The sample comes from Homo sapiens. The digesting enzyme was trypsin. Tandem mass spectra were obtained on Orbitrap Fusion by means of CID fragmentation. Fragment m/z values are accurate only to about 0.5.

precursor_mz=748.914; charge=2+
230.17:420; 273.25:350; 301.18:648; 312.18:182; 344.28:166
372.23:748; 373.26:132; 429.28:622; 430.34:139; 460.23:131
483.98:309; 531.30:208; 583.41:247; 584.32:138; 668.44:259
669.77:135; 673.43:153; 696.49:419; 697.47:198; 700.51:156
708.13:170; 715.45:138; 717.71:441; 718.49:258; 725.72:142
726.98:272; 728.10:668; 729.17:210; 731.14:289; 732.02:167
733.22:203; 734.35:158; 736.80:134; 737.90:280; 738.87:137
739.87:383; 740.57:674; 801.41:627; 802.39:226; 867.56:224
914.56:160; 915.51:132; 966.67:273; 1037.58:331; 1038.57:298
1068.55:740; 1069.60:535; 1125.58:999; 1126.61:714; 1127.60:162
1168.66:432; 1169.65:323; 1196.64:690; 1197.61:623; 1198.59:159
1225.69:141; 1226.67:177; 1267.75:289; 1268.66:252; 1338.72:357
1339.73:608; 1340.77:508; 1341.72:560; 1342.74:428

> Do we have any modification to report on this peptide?
Yes, the peptide bears a TMT 6/10/11-plex tag on the N-terminus.

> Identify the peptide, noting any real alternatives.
{"(tmt)-AAGPGLGNVAMGPR": "almost certain, 99%"}

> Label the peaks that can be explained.
273.25 [a1+]; 301.18 [b1+]; 312.18 [y3-NH3+]; 344.28 [a2+]; 372.23 [b2+]; 373.26 [b2+ iso1]; 429.28 [b3+]; 430.34 [b3+ iso1]; 460.23 [y4+]; 531.30 [y5+]; 583.41 [b5+]; 668.44 [a6+]; 696.49 [b6+]; 697.47 [b6+ iso1]; 739.87 [prec-H2O++]; 801.41 [y8+]; 802.39 [y8+ iso1]; 867.56 [b8+]; 914.56 [y9+]; 966.67 [b9+]; 1037.58 [b10+]; 1068.55 [y11+]; 1069.60 [y11+ iso1]; 1125.58 [y12+]; 1126.61 [y12+ iso1]; 1168.66 [b11+]; 1169.65 [b11+ iso1]; 1196.64 [y13+]; 1197.61 [y13+ iso1]; 1225.69 [b12+]